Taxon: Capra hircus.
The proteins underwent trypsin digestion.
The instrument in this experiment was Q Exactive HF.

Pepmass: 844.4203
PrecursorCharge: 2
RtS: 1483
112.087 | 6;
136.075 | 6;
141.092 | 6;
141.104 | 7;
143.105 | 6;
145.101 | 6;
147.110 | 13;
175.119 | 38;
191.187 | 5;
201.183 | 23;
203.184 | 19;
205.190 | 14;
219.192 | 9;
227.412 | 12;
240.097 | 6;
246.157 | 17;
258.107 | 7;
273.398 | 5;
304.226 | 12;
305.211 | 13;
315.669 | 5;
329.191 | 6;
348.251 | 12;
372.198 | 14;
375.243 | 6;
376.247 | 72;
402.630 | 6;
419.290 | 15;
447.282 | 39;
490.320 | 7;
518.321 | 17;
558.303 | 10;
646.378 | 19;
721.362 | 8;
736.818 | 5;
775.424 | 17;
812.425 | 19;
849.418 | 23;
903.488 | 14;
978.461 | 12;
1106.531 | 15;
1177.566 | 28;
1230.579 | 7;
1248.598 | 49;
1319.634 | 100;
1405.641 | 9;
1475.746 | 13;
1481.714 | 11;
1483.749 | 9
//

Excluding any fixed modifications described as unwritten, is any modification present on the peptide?
Yes, the peptide is modified: an iTRAQ 8-plex tag on the N-terminus and oxidation on M11.

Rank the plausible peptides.
[iTRAQ8plex]-AAAQEQYSAAM[Oxidation]AR
Estimated probability: 0.99
Runners-up: none found

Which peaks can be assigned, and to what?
{"imm(R-NH3)": 112.087, "imm(Y)": 136.075, "y1": 175.119, "y2": 246.157, "cleaved tag": 305.211, "y3-CH4SO": 329.191, "a1": 348.251, "b1": 376.247, "a2": 419.290, "b2": 447.282, "a3": 490.320, "b3": 518.321, "b4": 646.378, "y7-CH4SO": 721.362, "b5": 775.424, "precursor-CH4SO^2": 812.425, "y8-CH4SO": 849.418, "b6": 903.488, "y9-CH4SO": 978.461, "y12-CH4SO": 1248.598}